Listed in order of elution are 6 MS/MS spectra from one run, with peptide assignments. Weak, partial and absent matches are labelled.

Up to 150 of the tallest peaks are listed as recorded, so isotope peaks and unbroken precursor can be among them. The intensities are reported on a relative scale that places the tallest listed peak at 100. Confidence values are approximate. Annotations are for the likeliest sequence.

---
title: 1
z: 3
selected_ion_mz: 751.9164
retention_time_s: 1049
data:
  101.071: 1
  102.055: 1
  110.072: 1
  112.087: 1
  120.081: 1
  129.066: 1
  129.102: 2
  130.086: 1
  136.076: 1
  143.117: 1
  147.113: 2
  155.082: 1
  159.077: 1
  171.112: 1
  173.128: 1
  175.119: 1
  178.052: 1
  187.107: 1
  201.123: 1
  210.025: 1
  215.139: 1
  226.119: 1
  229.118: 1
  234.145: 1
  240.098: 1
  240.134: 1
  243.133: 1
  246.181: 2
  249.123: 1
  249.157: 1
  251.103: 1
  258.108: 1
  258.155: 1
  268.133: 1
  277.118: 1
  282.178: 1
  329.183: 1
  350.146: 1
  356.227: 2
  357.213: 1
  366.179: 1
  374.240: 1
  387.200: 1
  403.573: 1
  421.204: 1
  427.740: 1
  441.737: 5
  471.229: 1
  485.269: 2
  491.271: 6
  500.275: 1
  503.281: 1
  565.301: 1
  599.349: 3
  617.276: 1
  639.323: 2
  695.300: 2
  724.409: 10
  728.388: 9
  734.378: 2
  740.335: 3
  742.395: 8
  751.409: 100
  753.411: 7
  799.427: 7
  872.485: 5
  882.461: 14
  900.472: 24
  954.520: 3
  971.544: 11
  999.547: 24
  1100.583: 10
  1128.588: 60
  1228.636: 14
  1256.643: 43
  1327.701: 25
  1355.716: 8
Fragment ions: -
ID: no confident match

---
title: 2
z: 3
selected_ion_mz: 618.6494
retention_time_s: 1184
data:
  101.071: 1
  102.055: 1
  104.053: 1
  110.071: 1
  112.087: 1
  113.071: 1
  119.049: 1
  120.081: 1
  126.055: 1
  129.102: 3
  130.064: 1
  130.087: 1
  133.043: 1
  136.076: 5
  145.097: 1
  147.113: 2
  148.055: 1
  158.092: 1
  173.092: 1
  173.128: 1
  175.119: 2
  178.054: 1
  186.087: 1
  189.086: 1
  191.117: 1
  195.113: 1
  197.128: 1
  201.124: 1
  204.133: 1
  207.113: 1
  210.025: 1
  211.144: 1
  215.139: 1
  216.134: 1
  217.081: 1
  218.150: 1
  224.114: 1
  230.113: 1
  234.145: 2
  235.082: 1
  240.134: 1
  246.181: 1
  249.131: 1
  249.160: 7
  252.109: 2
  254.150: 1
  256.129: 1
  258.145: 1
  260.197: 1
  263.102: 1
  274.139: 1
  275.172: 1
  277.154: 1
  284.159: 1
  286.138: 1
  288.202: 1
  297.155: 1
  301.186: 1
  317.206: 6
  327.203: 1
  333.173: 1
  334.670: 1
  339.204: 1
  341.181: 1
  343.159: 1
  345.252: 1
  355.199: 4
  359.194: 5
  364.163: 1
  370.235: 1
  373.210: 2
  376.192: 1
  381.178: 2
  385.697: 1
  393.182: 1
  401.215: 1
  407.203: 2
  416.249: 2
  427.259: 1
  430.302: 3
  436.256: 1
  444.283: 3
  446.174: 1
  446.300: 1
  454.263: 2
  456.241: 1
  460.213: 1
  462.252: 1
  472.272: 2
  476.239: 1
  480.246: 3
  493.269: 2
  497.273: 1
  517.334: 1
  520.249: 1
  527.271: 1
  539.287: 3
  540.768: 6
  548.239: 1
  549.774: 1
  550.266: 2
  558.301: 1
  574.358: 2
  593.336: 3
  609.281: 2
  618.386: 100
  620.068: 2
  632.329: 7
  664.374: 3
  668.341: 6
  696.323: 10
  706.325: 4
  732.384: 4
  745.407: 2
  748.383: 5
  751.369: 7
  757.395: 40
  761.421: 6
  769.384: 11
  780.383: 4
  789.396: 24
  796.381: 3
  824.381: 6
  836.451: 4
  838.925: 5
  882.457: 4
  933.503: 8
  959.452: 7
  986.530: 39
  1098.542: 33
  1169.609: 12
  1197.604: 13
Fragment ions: 147.11 y1 +K, 234.15 y2 +S, 381.18 y3 +M(ox), 480.25 y4 +V, 696.32 y6 +SE, 520.25 y9++ +ETI, 789.40 y14++, 277.15 b2 +IY, 129.10 y1-H2O, 130.09 y1-NH3, 216.13 y2-H2O, 416.25 y4-CH4SO, 745.41 y7-CH4SO, 757.40 y14-CH4SO++, 780.38 y14-H2O++, 249.16 a2, 102.06 imm E, 104.05 imm M, 112.09 imm R-NH3, 136.08 imm Y
ID: IYPIRGDETISEVM(ox)SK
Estimated confidence: probable
Formula: C80H132N20O28S
Precursor mass error: +1.2 ppm
Cleavages seen: 7 of 15

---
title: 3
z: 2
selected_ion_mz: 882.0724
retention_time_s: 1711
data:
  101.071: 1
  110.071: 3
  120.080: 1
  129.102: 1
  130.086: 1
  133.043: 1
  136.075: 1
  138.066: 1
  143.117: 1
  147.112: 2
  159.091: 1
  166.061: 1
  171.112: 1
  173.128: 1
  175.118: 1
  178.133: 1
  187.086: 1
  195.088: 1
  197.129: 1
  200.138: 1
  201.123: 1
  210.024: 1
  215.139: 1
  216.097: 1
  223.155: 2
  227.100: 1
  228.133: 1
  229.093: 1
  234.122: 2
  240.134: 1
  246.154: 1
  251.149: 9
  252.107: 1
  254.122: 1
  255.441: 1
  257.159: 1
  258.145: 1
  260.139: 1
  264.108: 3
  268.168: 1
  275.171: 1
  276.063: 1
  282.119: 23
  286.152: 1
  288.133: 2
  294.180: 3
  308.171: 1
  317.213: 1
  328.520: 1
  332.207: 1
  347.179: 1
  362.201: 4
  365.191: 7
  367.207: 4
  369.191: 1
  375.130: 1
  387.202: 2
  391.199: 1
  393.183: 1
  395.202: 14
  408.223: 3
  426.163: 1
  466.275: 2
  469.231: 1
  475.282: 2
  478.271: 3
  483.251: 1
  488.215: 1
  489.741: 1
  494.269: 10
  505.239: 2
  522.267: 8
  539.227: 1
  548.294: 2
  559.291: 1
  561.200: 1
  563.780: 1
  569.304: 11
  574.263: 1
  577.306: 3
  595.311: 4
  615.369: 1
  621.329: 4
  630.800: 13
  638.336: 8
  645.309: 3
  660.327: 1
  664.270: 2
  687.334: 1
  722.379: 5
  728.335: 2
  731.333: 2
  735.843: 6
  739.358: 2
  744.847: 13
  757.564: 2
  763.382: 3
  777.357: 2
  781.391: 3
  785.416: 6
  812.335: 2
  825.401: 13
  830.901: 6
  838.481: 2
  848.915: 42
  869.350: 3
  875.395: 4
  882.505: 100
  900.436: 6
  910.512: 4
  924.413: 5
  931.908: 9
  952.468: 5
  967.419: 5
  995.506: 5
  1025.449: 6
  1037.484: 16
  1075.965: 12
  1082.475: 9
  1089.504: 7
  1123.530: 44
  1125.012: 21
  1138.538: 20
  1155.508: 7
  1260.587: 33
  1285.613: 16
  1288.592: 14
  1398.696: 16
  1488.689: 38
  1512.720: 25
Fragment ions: -
ID: unknown

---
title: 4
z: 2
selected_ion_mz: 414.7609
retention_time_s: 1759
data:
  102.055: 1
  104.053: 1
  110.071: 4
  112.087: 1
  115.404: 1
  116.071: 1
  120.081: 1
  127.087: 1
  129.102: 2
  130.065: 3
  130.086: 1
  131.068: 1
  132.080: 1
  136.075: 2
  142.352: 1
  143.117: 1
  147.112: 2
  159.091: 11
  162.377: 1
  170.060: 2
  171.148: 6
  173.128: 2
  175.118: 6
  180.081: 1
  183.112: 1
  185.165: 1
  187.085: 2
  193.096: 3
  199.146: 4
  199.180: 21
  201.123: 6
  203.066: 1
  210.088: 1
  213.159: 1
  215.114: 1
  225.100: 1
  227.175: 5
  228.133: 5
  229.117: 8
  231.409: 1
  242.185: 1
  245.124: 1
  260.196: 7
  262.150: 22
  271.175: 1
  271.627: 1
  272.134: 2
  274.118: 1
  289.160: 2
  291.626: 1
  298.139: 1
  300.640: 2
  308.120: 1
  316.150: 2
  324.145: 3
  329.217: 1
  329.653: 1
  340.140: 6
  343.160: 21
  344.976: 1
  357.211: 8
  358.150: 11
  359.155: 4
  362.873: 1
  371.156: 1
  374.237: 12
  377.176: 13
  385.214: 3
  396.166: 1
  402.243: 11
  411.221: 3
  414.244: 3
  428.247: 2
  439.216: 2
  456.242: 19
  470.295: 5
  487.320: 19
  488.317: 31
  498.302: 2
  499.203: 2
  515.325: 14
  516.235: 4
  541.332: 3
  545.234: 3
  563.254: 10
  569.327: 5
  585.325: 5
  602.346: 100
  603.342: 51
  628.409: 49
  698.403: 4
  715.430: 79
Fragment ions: 147.11 y1 +K, 260.20 y2 +L, 374.24 y3 +N, 487.32 y4 +L, 602.35 y5 +D, 715.43 y6 +L, 227.18 b2 +IL, 569.33 b5 +DLN, 129.10 y1-H2O, 130.09 y1-NH3, 242.19 y2-H2O, 357.21 y3-NH3, 470.30 y4-NH3, 585.33 y5-NH3, 698.40 y6-NH3, 199.18 a2, 541.33 a5, 201.12 LD-CO internal, 228.13 LN internal, 229.12 LD internal, 343.16 DLN internal, 456.24 LDLN internal
ID: ILDLNLK
Estimated confidence: confident
Formula: C38H69N9O11
Precursor mass error: -5.3 ppm
Cleavages seen: 6 of 6
Probably co-isolated: VVLLLGGR (2+), giving 175.12 y1, 289.16 y3, 402.24 y4, 515.33 y5, 628.41 y6

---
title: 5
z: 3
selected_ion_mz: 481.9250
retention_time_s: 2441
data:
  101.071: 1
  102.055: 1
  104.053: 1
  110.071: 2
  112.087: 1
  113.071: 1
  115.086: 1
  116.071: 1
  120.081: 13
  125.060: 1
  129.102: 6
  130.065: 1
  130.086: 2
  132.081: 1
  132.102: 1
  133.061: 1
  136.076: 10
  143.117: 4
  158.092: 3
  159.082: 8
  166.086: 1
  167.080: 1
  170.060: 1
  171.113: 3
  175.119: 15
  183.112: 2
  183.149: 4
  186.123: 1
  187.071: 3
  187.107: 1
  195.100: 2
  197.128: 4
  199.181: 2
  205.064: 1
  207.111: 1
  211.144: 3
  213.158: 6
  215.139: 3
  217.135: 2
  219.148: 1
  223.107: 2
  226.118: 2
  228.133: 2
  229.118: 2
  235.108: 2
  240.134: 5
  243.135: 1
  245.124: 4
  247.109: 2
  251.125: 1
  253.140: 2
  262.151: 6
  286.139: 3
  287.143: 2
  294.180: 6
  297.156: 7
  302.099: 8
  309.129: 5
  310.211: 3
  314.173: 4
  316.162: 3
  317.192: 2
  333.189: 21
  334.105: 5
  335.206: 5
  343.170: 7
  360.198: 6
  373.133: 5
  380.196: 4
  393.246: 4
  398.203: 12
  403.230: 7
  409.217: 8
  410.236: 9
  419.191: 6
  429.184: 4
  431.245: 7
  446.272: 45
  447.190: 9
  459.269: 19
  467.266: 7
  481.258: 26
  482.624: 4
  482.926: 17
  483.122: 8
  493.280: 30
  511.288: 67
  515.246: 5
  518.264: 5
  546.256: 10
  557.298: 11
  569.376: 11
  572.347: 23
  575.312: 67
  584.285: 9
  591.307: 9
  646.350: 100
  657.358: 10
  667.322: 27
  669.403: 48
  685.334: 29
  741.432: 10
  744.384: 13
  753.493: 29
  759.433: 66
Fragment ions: 175.12 y1 +R, 262.15 y2 +S, 333.19 y3 +A, 446.27 y4 +L, 575.31 y5 +E, 646.35 y6 +A, 158.09 y1-NH3, 245.12 y2-NH3, 316.16 y3-NH3, 557.30 y5-H2O, 515.25 y9-NH3++, 101.07 a1, 314.17 AEL internal, 102.06 imm E, 112.09 imm R-NH3
ID: QIRDREAELASR
Estimated confidence: probable
Formula: C58H102N22O21
Precursor mass error: -4.0 ppm
Cleavages seen: 6 of 11

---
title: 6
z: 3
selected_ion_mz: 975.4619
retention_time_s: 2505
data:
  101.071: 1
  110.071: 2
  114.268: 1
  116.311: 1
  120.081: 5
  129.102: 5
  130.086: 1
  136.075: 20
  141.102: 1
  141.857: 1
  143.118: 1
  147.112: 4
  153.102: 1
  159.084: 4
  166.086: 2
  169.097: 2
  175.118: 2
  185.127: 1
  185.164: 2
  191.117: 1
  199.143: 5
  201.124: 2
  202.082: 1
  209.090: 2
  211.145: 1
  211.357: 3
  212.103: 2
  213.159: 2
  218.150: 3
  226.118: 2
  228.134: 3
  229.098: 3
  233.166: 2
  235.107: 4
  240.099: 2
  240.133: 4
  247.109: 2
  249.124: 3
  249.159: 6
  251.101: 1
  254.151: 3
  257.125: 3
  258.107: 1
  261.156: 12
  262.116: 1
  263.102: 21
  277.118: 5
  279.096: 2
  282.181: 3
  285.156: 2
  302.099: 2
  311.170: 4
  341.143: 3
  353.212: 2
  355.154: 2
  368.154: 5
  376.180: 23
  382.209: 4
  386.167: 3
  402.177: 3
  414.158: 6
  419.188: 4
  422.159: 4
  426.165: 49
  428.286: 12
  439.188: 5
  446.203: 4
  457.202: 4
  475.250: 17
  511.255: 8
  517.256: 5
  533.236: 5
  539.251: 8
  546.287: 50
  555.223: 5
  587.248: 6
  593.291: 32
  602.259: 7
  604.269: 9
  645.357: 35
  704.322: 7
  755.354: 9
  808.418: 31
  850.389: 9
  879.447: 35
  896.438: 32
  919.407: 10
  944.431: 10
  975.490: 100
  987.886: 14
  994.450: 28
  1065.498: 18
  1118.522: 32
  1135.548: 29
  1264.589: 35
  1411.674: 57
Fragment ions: -
ID: no peptide assigned
A peptide near this m/z would explain some peaks: FDYIFEQQAYVAVDNK (2+), giving 147.11 y1, 261.16 y2, 263.10 b2, 376.18 y3, 426.17 b3, 475.25 y4, 539.25 b4, 546.29 y5, 645.36 y6, 808.42 y7

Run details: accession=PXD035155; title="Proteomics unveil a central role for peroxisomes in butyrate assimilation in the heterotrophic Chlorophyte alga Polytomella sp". Organism of origin: Polytomella sp. SAG 198.80. The sample was digested using trypsin. Acquired on Q Exactive HF.